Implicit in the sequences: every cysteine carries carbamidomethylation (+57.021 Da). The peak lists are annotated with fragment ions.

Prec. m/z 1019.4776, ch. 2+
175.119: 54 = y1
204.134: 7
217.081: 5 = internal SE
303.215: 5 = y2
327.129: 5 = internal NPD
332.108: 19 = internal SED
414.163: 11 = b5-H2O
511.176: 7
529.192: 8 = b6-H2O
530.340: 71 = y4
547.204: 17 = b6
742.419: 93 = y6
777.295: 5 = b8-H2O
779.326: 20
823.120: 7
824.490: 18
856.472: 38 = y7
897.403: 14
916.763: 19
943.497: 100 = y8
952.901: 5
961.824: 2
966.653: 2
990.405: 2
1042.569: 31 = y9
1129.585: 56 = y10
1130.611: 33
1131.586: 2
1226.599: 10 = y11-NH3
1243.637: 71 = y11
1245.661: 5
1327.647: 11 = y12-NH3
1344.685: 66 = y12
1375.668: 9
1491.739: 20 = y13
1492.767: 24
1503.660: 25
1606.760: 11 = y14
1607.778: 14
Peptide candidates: {"AGSSEDFTNSVSNPDNIKR": "very strong, 99%"}
Precursor mass error: +0.4 ppm
Bond coverage: 12 of 18
Neutral mass: 2036.941 Da

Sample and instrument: The biological material was derived from Arabidopsis thaliana. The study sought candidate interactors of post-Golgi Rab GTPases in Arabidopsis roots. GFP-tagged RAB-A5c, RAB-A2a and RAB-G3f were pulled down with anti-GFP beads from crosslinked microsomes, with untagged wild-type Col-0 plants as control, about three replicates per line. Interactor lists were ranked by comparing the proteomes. Conditions of this sample: strain: Col-0; material: roots; treatment: naphthyl acetic acid; dose: 5 µM; time: 3 days after treatment (17 days growth); medium: 0.3x Murashige and Skoog, 1% sucrose, liquid; extract: anti-GFP co-immunoprecipitation of crosslinked microsomes. Protein digestion was performed with trypsin. Mass spectrometer: Q Exactive.